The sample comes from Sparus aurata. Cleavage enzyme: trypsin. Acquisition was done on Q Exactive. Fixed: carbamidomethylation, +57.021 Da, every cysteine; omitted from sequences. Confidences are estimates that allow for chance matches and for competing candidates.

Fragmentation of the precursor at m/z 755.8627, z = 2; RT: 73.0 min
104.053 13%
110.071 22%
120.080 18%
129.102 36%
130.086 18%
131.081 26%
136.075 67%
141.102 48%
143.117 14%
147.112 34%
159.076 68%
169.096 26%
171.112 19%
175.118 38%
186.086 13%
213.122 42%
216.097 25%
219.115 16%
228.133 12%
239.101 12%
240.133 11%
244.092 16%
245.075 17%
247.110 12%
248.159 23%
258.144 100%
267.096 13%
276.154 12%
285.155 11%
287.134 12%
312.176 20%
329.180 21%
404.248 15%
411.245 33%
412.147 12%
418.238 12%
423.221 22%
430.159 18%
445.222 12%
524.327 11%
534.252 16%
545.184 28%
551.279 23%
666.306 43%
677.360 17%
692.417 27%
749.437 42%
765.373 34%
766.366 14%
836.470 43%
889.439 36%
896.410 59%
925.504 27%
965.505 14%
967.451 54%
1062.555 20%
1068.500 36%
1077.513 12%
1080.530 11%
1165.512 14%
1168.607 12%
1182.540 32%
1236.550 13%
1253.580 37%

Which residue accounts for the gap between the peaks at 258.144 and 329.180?
The distance between the peaks is 71.036, which fits the residue mass of alanine (A), 71.037.

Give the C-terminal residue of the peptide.
Lysine (K)

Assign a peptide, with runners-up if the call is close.
1. SAVANTAMVDQFEK [99%]

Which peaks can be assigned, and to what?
[(104.053, "imm. M"), (120.080, "imm. F"), (129.102, "y1-H2O"), (130.086, "y1-NH3"), (131.081, "a2"), (143.117, "internal AV-CO"), (147.112, "y1"), (159.076, "b2"), (171.112, "internal AV"), (186.086, "internal AN"), (216.097, "internal NT"), (240.133, "b3-H2O"), (244.092, "internal DQ"), (258.144, "b3"), (276.154, "y2"), (285.155, "internal VAN"), (287.134, "internal ANT"), (329.180, "b4"), (423.221, "y3"), (534.252, "y4-NH3"), (551.279, "y4"), (666.306, "y5"), (765.373, "y6"), (896.410, "y7"), (967.451, "y8"), (1068.500, "y9"), (1165.512, "y10-NH3"), (1182.540, "y10"), (1236.550, "y11-NH3"), (1253.580, "y11")]

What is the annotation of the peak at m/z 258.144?
The peak at m/z 258.144 comes from b3, that is, the first 3 residues (SAV), charge 1+.

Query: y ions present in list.
y1, y2, y3, y4, y5, y6, y7, y8, y9, y10 and y11.

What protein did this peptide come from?
ATP synthase subunit d, mitochondrial (ATP5PD, A0A671Z023), residues 59 to 72.

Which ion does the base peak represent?
m/z 258.144 represents b3, namely the first 3 residues (SAV), charge 1+.